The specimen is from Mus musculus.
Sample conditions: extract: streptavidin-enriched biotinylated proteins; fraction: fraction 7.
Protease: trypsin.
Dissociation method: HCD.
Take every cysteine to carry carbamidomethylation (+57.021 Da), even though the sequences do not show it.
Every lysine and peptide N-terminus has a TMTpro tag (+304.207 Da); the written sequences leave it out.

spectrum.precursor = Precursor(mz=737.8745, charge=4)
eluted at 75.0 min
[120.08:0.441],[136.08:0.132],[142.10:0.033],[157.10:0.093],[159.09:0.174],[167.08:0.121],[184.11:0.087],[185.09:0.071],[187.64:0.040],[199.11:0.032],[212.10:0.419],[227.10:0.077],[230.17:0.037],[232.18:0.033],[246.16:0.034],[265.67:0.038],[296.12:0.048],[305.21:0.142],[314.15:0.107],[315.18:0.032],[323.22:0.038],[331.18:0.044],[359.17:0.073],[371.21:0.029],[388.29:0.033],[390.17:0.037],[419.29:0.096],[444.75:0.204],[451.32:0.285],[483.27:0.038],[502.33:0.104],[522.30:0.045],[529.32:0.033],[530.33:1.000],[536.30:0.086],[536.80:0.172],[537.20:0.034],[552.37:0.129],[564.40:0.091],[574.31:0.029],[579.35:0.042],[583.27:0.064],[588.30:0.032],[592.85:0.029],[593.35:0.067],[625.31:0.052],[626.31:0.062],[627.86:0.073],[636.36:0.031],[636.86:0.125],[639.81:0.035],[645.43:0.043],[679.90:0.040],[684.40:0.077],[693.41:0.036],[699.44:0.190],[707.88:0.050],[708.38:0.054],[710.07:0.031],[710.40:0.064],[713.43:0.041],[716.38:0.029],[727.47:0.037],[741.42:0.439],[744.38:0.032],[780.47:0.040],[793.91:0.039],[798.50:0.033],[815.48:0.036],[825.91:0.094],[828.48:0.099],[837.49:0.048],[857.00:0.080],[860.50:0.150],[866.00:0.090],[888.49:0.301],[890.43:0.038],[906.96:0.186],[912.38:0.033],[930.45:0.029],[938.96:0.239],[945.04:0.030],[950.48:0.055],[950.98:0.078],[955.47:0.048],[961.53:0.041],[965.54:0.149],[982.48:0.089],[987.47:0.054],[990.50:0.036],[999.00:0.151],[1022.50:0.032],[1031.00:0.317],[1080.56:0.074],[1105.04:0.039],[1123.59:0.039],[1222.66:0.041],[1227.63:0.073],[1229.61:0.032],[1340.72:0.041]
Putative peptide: PQPNFPSPEYM[+15.9949]IFDHEFTK, 99%
PTMs: oxidation on M11
Calculated monoisotopic mass: 2947.4712 Da
Cleavages seen: 16 of 18
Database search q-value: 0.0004
Protein match: General vesicular transport factor p115 (Uso1, Q9Z1Z0)
Species: Mus musculus
Measured neutral mass: 2947.469 Da
Residues the ladder does not order: P1-Q2, P3-N4
Fragment annotation:
b2: 530.33
imm F: 120.08
b4: 741.42
int PN: 212.10
y14(2+): 1031.00
b5: 888.49
y1: 451.32
y12(2+): 938.96
y3: 699.44
y12-CH4SO(2+): 906.96
y14-CH4SO(2+): 999.00
a5: 860.50
y5: 965.54
intact tag: 305.21
imm Y: 136.08
y2: 552.37
int PS-H2O: 167.08
a2: 502.33
y4: 828.48
y10(2+): 825.91
int PS-CO: 157.10
y13(2+): 982.48
int PN-CO: 184.11
y13-CH4SO(2+) isotope: 950.98
int PE: 227.10
y6: 1080.56
int PNF: 359.17
y7: 1227.63
int PS: 185.09
y12(3+): 626.31
y13-CH4SO(2+): 950.48
y8: 1340.72
a4: 713.43
y10-CH4SO(2+): 793.91
y5(2+): 483.27
y11(2+): 890.43
int PEY: 390.17
int PEYM[+15.9949]: 537.20
y9(2+): 744.38
int PE-CO: 199.11
y12-NH3(2+): 930.45